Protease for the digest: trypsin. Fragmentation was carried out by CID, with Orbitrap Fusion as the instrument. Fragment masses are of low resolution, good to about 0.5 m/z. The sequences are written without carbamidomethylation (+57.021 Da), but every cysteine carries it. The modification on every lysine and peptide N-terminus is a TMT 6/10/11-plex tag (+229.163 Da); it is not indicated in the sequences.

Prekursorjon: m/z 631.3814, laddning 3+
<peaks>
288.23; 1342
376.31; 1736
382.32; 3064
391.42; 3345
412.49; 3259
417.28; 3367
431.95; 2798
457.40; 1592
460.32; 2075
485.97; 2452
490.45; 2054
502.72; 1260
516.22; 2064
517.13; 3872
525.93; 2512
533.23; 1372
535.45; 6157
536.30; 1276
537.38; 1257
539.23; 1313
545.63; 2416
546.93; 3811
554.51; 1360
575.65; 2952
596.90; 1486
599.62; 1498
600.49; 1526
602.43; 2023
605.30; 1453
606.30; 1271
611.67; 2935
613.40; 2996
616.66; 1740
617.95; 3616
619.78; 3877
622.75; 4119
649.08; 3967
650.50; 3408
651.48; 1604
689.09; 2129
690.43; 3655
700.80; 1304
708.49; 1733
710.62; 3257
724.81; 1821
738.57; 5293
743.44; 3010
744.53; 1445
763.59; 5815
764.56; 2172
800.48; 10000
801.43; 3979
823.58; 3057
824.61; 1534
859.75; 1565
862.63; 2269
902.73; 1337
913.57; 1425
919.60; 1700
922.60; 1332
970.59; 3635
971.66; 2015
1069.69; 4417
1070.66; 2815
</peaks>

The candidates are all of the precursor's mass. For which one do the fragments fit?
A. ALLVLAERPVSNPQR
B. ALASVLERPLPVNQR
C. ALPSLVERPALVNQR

Candidate B.

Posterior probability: 98%
Peak annotations: {"y7^2+": 412.49, "y3": 417.28, "a3 or b7^2+": 457.40, "y8^2+": 490.45, "y4": 516.22, "b8^2+": 535.45, "y10^2+": 611.67, "y5": 613.40, "b11^2+": 689.09, "y6-H2O": 708.49, "b12^2+": 738.57, "y7": 823.58, "y7 M+1": 824.61, "b14^2+": 859.75, "b7": 913.57, "b8": 1069.69, "b8 M+1": 1070.66}